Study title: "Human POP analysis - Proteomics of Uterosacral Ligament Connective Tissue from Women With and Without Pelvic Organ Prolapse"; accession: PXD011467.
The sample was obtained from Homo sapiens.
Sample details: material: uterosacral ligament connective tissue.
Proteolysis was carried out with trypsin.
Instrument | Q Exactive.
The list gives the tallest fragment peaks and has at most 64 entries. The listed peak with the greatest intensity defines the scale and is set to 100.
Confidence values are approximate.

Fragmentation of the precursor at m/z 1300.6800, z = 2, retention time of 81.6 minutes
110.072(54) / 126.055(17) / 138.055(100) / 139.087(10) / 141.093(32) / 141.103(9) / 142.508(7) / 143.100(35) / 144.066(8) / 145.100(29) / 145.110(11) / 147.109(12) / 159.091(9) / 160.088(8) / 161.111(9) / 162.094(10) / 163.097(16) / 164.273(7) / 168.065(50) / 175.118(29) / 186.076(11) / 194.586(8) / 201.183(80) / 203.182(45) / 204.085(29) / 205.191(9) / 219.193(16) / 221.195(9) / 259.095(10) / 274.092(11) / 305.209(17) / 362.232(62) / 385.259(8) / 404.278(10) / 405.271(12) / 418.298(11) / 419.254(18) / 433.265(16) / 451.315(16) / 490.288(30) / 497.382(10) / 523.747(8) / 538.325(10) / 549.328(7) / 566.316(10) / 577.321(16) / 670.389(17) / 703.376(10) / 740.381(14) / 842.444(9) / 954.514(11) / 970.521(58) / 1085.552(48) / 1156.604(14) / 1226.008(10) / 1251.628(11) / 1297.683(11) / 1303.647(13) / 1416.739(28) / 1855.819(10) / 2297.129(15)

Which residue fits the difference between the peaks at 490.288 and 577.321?
The step is 87.033; serine (S) has residue mass 87.032 and matches it.

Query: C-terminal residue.
It is arginine (R).

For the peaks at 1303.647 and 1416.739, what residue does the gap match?
Gap: 113.092 | Match: leucine or isoleucine (L/I) | Residue mass: 113.084

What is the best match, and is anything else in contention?
[iTRAQ8plex]-GAGSYTIMVLFADQATPTSPIR (99%)

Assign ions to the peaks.
175.118 y1; 305.209 tag ion; 362.232 b1; 385.259 y3; 405.271 a2; 433.265 b2; 490.288 b3; 549.328 a4; 577.321 b4; 670.389 y6; 740.381 b5; 954.514 b7; 970.521 y9; 1085.552 b8; 1156.604 y11; 1297.683 b10; 1303.647 y12; 1416.739 y13

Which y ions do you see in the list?
y1, y3, y6, y9, y11, y12 and y13.